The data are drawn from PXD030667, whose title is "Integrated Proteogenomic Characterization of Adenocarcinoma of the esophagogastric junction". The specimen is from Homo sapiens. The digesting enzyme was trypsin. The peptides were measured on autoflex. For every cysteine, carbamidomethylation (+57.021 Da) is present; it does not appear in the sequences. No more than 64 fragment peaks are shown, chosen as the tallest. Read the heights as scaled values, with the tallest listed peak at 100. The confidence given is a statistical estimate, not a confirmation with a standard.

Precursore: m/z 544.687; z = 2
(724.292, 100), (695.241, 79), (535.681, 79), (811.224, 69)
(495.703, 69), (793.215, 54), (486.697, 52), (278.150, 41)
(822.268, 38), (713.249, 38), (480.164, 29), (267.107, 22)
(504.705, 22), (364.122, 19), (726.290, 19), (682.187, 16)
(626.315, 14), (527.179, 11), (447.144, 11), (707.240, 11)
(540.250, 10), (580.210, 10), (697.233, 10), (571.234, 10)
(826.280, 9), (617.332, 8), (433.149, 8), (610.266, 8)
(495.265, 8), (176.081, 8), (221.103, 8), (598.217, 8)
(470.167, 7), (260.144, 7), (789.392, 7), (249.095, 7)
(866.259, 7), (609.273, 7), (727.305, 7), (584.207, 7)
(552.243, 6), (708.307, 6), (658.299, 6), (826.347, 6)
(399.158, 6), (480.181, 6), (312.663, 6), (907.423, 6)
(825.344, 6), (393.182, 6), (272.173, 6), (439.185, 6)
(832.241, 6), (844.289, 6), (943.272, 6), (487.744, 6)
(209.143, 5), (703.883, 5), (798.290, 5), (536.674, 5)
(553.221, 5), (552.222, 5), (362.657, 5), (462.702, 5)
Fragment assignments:
mz,ion
278.150,y2 +MK
393.182,y3 +D
540.250,y4 +F
707.240,y5 +S(ph)
822.268,y6 +D
480.164,y7(2+) +H
267.107,b2 +EH
811.224,b6
609.273,y5-H3PO4
724.292,y6-H3PO4
362.657,y6-H3PO4(2+)
249.095,b2-H2O
364.122,b3-H2O
598.217,b5-H3PO4
713.249,b6-H3PO4
793.215,b6-H2O
844.289,b7-H3PO4
495.703,parent-H3PO4(2+)
535.681,parent-H2O(2+)
Sequence: EHDS(ph)FDMK (0.99)
PTMs: phosphorylation on S4
Elemental formula: C42H62N11O19PS
Cleavages seen: 6 of 7
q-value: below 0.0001
From protein: tRNA (32-2'-O)-methyltransferase regulator THADA (THADA, Q6YHU6)
Location: 1012-1019
Residues whose order the peaks leave open: M7-K8